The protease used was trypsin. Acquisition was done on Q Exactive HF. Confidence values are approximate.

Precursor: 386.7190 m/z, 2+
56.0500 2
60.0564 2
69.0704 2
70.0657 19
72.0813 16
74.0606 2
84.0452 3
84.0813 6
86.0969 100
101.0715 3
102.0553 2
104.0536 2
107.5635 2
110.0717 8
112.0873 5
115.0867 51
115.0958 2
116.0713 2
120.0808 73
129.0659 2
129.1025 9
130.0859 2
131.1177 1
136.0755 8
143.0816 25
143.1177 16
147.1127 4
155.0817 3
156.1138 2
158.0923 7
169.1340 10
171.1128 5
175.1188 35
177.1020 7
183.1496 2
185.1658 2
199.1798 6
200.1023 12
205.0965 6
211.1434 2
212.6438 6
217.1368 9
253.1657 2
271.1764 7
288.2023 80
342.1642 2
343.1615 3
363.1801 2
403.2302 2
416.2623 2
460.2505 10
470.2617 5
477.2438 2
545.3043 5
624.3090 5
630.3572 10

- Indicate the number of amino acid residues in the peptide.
  A total of 8 residues.

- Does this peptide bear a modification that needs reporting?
  No, none.

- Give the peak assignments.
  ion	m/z
y1	175.1188
y2	288.2023
y3	403.2302
y4	460.2505
y6	630.3572
b2	143.0816
b3	200.1023
y1-NH3	158.0923
y2-NH3	271.1764
a2	115.0867
int. AG-CO	101.0715
int. AG	129.0659
int. GL-CO	143.1177
int. GL	171.1128
int. GLGD	343.1615
L/I immonium	86.0969
R-NH3 immonium	112.0873

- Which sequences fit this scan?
  AAGLGDIR, probability 0.98

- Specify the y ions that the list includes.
  y1, y2, y3, y4 and y6.

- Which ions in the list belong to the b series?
  b2 and b3.

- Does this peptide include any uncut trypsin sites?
  There are none.